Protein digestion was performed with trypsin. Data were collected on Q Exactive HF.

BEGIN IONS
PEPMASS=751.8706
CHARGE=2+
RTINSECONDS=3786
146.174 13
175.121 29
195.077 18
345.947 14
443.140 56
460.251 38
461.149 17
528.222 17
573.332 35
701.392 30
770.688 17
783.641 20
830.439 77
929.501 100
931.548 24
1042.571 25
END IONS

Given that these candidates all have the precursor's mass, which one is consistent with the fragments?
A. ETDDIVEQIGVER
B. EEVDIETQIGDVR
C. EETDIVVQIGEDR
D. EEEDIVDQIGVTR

Answer: A (ETDDIVEQIGVER). Matched b and y fragment ions: 8 for A, 1 for B, 1 for C and 1 for D.

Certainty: 0.99
Fragment assignments:
175.121 y1
460.251 y4
573.332 y5
701.392 y6
830.439 y7
929.501 y8
1042.571 y9
461.149 b4
443.140 b4-H2O